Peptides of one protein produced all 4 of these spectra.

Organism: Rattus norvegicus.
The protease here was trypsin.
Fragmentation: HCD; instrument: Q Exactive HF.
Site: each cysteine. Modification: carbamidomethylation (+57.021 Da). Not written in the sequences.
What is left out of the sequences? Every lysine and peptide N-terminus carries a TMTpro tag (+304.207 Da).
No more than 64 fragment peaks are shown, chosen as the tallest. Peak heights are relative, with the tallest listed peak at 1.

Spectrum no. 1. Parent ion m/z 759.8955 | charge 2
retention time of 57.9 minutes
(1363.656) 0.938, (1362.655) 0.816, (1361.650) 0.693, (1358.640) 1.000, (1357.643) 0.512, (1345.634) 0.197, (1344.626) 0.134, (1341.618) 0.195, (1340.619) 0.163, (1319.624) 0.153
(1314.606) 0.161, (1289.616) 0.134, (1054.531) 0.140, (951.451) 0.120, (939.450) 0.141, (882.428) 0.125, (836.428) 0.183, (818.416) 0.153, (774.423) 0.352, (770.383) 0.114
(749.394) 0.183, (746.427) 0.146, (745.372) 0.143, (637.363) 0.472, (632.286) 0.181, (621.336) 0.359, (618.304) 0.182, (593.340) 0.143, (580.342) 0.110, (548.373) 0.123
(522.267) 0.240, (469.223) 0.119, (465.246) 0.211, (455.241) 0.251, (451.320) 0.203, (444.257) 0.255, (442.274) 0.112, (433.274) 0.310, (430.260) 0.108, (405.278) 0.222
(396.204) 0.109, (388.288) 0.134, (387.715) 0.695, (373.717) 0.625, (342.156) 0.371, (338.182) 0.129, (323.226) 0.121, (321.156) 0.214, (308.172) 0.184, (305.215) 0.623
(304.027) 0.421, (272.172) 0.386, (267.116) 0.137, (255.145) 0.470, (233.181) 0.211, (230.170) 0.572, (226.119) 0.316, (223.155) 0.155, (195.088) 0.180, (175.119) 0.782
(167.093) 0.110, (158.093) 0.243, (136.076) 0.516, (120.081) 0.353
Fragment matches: 175.119 is y1 | 338.182 is y2 | 469.223 is y3 | 632.286 is y4 | 745.372 is y5 | 882.428 is y6 | 939.450 is y7 | 433.274 is b1 | 580.342 is b2 | 637.363 is b3 | 774.423 is b4 | 387.715 is b4 2+ | 444.257 is b5 2+ | 158.093 is y1-NH3 | 321.156 is y2-NH3 | 405.278 is a1 | 746.427 is a4 | 308.172 is internal-GHI | 342.156 is internal-FGH | 455.241 is internal-FGHI | 120.081 is imm F | 136.076 is imm Y | 305.215 is whole tag
Top candidate: QFGHIYMYR - 99%

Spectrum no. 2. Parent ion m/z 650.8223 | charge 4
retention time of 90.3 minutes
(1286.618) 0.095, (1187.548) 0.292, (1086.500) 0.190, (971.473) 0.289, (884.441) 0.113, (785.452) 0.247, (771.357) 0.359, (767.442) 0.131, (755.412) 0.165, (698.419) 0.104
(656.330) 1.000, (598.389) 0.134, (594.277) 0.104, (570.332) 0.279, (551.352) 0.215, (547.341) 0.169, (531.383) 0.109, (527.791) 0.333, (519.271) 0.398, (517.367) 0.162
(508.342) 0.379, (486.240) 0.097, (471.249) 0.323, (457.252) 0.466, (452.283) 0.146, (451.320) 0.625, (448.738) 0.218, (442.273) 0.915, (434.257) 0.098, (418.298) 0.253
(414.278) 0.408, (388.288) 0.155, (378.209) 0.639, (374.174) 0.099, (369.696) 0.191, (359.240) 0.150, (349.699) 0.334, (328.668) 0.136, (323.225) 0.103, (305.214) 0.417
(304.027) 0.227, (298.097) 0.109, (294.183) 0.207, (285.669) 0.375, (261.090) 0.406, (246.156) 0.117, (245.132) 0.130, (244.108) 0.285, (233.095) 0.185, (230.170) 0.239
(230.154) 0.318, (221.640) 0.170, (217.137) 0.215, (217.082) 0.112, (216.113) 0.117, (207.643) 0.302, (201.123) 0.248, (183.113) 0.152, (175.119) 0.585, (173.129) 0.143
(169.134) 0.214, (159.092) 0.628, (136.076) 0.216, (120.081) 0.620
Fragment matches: 175.119 is y1 | 246.156 is y2 | 359.240 is y3 | 519.271 is y4 | 656.330 is y5 | 328.668 is y5 2+ | 771.357 is y6 | 884.441 is y7 | 971.473 is y8 | 486.240 is y8 2+ | 1086.500 is y9 | 1187.548 is y10 | 594.277 is y10 2+ | 1286.618 is y11 | 442.273 is b1 | 221.640 is b1 2+ | 570.332 is b2 | 285.669 is b2 2+ | 349.699 is b3 2+ | 755.412 is b4 | 378.209 is b4 2+ | 471.249 is b5 2+ | 527.791 is b6 2+ | 369.696 is b4-NH3 2+ | 414.278 is a1 | 173.129 is internal-VT-CO | 183.113 is internal-VT-H2O | 201.123 is internal-VT | 216.113 is internal-GW-CO | 217.082 is internal-TD | 217.137 is internal-LM-CO | 233.095 is internal-ME-CO | 244.108 is internal-GW | 245.132 is internal-LM | 261.090 is internal-ME | 298.097 is internal-HC | 374.174 is internal-LME | 159.092 is imm W | 305.214 is whole tag
Top candidate: HQQGWLMEVTDSLDHCIAR - 99%

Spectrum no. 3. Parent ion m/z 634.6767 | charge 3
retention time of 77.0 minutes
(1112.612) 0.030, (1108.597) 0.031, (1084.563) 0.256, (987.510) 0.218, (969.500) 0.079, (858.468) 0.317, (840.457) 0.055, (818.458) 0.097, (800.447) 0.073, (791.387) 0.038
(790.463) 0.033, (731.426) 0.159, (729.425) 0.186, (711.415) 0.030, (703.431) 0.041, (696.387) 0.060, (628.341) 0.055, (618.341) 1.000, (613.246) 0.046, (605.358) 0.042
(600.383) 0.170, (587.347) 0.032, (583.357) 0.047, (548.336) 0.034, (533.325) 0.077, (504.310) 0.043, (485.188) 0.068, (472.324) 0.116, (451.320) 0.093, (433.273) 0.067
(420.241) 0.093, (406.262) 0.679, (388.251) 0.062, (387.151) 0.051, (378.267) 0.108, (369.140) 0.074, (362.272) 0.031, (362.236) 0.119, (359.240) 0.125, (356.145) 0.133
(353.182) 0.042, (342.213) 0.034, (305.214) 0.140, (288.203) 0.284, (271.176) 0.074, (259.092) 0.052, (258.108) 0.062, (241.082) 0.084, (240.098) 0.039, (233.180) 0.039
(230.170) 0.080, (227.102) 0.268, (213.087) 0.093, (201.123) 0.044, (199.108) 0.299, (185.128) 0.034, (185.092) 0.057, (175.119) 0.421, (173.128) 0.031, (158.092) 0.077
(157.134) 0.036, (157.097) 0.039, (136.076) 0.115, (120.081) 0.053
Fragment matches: 175.119 is y1 | 288.203 is y2 | 359.240 is y3 | 472.324 is y4 | 600.383 is y5 | 729.425 is y6 | 858.468 is y7 | 987.510 is y8 | 1084.563 is y9 | 406.262 is b1 | 618.341 is b3 | 731.426 is b4 | 818.458 is b5 | 158.092 is y1-NH3 | 271.176 is y2-NH3 | 342.213 is y3-NH3 | 583.357 is y5-NH3 | 711.415 is y6-H2O | 840.457 is y7-H2O | 969.500 is y8-H2O | 800.447 is b5-H2O | 378.267 is a1 | 703.431 is a4 | 790.463 is a5 | 157.097 is internal-SP-CO | 157.134 is internal-LA-CO | 173.128 is internal-LS-CO | 185.092 is internal-SP | 185.128 is internal-LA | 199.108 is internal-PE-CO | 201.123 is internal-LS | 213.087 is internal-PD | 227.102 is internal-PE | 240.098 is internal-EQ-H2O | 241.082 is internal-EE-H2O | 258.108 is internal-EQ | 259.092 is internal-EE | 356.145 is internal-PEE | 369.140 is internal-EEQ-H2O | 387.151 is internal-EEQ | 485.188 is internal-PEEE | 613.246 is internal-PEEEQ | 305.214 is whole tag
Top candidate: TPDLSPEEEQLALR - 99%

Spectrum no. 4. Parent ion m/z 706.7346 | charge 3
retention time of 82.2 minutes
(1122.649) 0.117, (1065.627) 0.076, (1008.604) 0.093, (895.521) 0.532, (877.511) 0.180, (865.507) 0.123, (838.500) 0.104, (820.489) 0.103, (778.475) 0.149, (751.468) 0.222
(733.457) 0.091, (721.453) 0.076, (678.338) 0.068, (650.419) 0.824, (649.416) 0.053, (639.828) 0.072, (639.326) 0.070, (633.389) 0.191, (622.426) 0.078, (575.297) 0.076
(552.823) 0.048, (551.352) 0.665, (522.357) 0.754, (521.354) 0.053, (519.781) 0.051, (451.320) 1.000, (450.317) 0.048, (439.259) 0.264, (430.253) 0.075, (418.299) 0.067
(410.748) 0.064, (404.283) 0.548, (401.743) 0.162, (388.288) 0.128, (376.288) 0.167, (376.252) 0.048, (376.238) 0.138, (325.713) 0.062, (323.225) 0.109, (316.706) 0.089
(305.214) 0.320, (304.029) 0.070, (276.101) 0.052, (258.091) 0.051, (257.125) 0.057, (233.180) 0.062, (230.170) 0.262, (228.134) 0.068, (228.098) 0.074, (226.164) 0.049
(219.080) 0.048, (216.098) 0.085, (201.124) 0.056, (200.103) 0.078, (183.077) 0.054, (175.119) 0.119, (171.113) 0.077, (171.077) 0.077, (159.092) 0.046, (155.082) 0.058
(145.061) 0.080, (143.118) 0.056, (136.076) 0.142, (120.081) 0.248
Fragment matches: 451.320 is y1 | 226.164 is y1 2+ | 522.357 is y2 | 325.713 is y3 2+ | 721.453 is y4 | 778.475 is y5 | 865.507 is y6 | 404.283 is b1 | 551.352 is b2 | 650.419 is b3 | 751.468 is b4 | 838.500 is b5 | 895.521 is b6 | 1008.604 is b7 | 1065.627 is b8 | 1122.649 is b9 | 633.389 is y3-NH3 | 733.457 is b4-H2O | 820.489 is b5-H2O | 877.511 is b6-H2O | 376.288 is a1 | 622.426 is a3 | 143.118 is internal-GL-CO | 145.061 is internal-SG | 171.113 is internal-GL | 200.103 is internal-AQ | 201.124 is internal-VT | 216.098 is internal-SGA | 219.080 is internal-MS | 228.134 is internal-GLG | 257.125 is internal-GAQ | 258.091 is internal-GMS-H2O | 276.101 is internal-GMS | 120.081 is imm F | 305.214 is whole tag
Top candidate: VFVTSGLGGMSGAQAK - 99%

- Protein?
  Urocanate hydratase (Uroc1, D3ZIC2).

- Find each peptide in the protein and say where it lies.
  TPDLSPEEEQLALR (33-46), QFGHIYMYR (70-78), VFVTSGLGGMSGAQAK (243-258), HQQGWLMEVTDSLDHCIAR (281-299).

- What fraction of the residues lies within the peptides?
  9% of the sequence (58 out of 676 residues).